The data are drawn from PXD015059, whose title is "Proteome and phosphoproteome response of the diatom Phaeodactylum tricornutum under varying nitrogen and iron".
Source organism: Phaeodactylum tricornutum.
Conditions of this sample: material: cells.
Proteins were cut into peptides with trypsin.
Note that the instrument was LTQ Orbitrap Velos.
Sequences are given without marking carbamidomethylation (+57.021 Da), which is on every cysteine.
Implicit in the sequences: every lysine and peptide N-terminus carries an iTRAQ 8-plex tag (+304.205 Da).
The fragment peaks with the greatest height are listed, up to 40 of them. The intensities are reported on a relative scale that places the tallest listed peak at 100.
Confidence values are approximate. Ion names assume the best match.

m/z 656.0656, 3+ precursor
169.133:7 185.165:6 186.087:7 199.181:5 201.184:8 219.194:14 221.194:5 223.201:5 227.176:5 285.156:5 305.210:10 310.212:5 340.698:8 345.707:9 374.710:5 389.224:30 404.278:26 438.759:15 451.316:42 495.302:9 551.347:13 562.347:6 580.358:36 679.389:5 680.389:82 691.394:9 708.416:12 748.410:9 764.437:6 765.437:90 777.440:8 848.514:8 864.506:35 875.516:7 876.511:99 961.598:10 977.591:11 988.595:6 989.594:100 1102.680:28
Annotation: y1 +K at 451.32, y2 +E at 580.36, y3 +Q at 708.42, y4 +G at 765.44, y5 +V at 864.51, y6 +I at 977.59, b1 +V at 404.28, b2 +F at 551.35, b3 +E at 680.39, b4 +P at 777.44, b5 +V at 876.51, b6 +L at 989.59, b7 +I at 1102.68, y2-H2O at 562.35, y3-NH3 at 691.39, y3-H2O(2+) at 345.71, y4-NH3 at 748.41, y4-NH3(2+) at 374.71, a5 at 848.51, a6 at 961.60, GQ internal at 186.09, LI-CO internal at 199.18, LI internal at 227.18, VGQ internal at 285.16, PVL internal at 310.21, intact tag at 305.21
Peptide: VFEPVLIVGQEK
How sure: very high
Modified residues: only the fixed ones
Error: -0.5 ppm
Matched intensity: 84%
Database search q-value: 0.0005
Source protein: 40S ribosomal protein S16 (PHATRDRAFT_17519, B7FPK3)
Measured neutral mass: 1965.175 Da
Residues the ladder does not order: none